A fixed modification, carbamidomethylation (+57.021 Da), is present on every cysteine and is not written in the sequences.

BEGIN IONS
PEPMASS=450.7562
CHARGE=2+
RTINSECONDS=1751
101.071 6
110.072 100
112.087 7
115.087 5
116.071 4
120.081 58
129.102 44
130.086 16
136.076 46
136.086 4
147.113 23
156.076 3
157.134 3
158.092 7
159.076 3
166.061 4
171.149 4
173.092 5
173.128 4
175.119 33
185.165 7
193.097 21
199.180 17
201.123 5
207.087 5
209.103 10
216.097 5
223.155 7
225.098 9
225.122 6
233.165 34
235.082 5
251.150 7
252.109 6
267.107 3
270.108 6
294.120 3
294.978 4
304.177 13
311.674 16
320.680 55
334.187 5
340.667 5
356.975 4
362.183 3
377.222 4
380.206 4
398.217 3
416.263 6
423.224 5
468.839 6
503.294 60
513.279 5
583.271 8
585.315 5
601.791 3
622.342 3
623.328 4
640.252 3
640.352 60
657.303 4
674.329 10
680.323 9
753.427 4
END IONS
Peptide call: FIHSQLR
ID confidence: 0.98
PTMs: none
Elemental formula: C41H65N13O10
Calculated monoisotopic mass: 899.4977 Da
Error: +0.1 ppm
Cleavages seen: 5 of 6
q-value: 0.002
Source protein: Translocating chain-associated membrane protein 2 (TRAM2, Q15035)
Residues: 310-316
Order taken from the database: Q5-L6
Peak labels: 101.07 [Q immonium], 110.07 [H immonium], 112.09 [R-NH3 immonium], 120.08 [F immonium], 158.09 [y(1)-NH3], 175.12 [y(1)], 207.09 [int. HS-H2O], 216.10 [int. SQ], 223.16 [int. IH-CO], 225.10 [int. HS], 233.17 [a(2)], 251.15 [int. IH], 311.67 [y(5)-H2O++], 320.68 [y(5)++], 377.22 [y(6)++], 380.21 [b(3)-H2O], 398.22 [b(3)], 416.26 [y(3)], 503.29 [y(4)], 622.34 [y(5)-H2O], 623.33 [y(5)-NH3], 640.35 [y(5)]

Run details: Organism: Homo sapiens. Recorded for this sample: strain: VCaP; material: prostate cancer cell line. Proteolysis was carried out with trypsin. Recorded with HCD fragmentation (instrument: Q Exactive Plus).